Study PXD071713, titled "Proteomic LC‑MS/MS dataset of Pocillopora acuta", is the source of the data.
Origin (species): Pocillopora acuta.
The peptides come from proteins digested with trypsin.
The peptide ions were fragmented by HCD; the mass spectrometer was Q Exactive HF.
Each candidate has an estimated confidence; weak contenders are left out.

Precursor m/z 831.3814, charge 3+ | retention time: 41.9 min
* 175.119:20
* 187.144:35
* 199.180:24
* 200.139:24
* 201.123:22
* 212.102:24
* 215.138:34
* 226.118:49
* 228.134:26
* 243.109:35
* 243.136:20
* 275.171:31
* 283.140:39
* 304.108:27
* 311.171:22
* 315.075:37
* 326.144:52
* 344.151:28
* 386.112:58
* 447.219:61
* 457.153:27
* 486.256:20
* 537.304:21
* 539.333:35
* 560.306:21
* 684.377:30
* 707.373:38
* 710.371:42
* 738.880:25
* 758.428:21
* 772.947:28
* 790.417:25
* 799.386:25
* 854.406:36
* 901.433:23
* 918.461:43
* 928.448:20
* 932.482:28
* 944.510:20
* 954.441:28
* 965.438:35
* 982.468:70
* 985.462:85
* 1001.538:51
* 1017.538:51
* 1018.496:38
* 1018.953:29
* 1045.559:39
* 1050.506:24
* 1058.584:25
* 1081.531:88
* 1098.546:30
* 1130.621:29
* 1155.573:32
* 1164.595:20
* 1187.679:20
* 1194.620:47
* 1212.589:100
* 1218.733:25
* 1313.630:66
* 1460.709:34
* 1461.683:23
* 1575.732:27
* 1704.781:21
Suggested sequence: GGQTIEAMEDFTGGLGEDFDFKK (99%)
Modifications: none
Elemental formula: C109H162N26O39S
Calculated mass: 2491.1213 Da
Error: +0.4 ppm
Matched intensity: 32%
Peak labels: y4+ (537.304), y5+ (684.377), y6+ (799.386), y7+ (928.448), y8+ (985.462), y9+ (1098.546), y10+ (1155.573), y11+ (1212.589), y12+ (1313.630), y13+ (1460.709), y14+ (1575.732), y15+ (1704.781), b3+ (243.109), b4+ (344.151), y9-NH3+ (1081.531), b4-H2O+ (326.144), internal-GGL (228.134)